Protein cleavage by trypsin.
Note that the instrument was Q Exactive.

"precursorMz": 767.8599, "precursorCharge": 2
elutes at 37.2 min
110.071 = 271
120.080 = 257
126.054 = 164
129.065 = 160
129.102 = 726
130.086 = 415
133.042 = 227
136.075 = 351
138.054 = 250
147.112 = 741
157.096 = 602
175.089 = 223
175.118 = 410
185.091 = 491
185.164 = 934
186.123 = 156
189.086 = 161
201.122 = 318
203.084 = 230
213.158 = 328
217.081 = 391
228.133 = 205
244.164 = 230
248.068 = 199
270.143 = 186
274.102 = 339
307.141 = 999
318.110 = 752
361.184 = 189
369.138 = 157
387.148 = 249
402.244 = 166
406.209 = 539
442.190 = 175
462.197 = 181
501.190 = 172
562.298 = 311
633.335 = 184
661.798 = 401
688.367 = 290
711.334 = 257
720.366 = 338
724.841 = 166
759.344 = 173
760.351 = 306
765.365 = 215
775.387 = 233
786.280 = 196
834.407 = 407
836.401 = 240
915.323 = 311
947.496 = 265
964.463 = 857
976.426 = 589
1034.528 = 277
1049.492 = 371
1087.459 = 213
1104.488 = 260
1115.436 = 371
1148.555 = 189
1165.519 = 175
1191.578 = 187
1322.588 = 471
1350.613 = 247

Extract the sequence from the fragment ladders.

Neutral mass 1533.705 Da (precursor m/z 767.8599, 2+).

Stepping through the y ions from the C-terminus, beginning from water plus a proton (19.018):
y1 147.112: +128.094 = K
y2 307.141: +160.029 = C(+57.02)
y3 406.209: +99.068 = V
y(n) 562.298: +156.089 = a gap (could be R, or G + V, in either order)
y(n) 633.335: +71.037 = A
y(n) 720.366: +87.031 = S
y(n) 834.407: +114.041 = N
y(n) 947.496: +113.089 = L/I
y(n) 1034.528: +87.032 = S
y(n) 1148.555: +114.027 = N
y(n) 1350.613: +202.058 = a gap (could be A + M, or D + S, in either order)
Last y ion to MH+: 184.10 = a gap (could be P + S, in either order)

b fragments, read from the N-terminus, starting with one proton (1.007):
b2 185.091: +184.084 = a gap (could be P + S, in either order)
b4 387.148: +202.057 = a gap (could be D + S, in either order)
b5 501.190: +114.042 = N

Combined: [184.084][202.057]NSLNSA[156.089]VC[Carbamidomethyl]K. These steps give only the mass of each gap. Any L could be I.

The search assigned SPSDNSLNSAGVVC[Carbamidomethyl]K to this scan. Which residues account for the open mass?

Gap 184.084 -> SP (184.085)
Gap 202.057 -> SD (202.059)
Gap 156.089 -> GV (156.090)
The peptide's calculated mass is 1533.709 Da.

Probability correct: 99%
Labelled peaks:
* 129.102 = y1-H2O
* 130.086 = y1-NH3
* 133.042 = imm. C(cam)
* 147.112 = y1
* 157.096 = a2
* 185.091 = b2
* 228.133 = internal-AGV
* 307.141 = y2
* 369.138 = b4-H2O
* 387.148 = b4
* 406.209 = y3
* 501.190 = b5
* 562.298 = y5
* 633.335 = y6
* 720.366 = y7
* 759.344 = p-NH3 2+
* 834.407 = y8
* 947.496 = y9
* 1034.528 = y10
* 1148.555 = y11
* 1350.613 = y13